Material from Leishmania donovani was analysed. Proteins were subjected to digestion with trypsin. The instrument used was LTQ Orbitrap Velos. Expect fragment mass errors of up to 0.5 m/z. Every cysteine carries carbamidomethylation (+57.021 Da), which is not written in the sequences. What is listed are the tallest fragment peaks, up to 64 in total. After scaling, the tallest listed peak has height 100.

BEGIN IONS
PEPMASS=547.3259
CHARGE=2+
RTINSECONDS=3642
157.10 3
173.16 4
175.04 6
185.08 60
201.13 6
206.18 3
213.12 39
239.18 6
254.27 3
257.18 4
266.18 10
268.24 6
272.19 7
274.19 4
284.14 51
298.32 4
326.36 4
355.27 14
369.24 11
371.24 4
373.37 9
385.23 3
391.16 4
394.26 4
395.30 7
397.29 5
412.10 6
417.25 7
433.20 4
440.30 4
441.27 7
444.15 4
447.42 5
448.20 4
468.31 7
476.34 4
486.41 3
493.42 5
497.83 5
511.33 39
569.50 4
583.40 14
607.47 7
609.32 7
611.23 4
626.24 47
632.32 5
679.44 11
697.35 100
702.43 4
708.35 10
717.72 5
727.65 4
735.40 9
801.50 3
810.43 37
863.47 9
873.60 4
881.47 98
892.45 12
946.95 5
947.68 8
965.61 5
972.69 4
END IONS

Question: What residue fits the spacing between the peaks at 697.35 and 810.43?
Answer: The peaks are 113.08 apart, matching leucine or isoleucine (L/I) with residue mass 113.08.

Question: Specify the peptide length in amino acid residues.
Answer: Its length is 10 residues.

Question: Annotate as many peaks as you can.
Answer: 185.08: a2, 213.12: b2, 266.18: b3-H2O or y2-H2O, 284.14: y2 or b3, 369.24: a4, 394.26: y3-H2O, 397.29: b4, 440.30: a5, 441.27: y8++, 468.31: b5, 511.33: y4, 583.40: b6, 609.32: y5-NH3, 626.24: y5, 697.35: y6, 810.43: y7, 863.47: y8-H2O, 881.47: y8, 947.68: b9

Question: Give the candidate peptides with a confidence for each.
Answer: VIALADVQHK
Estimated confidence: 0.99
Other contenders: none in contention

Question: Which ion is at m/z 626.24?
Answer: m/z 626.24 corresponds to y5, i.e. the last 5 residues (DVQHK), charge 1+.

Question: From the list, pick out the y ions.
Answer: y4, y5, y6, y7 and y8.

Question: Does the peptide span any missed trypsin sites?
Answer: The peptide contains none.

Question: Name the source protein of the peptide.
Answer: Protein phosphatase 2C family protein (CGC20_26850, A0A3S7WZ14), residues 197 to 206 (not unique: other genes encoding it, 2).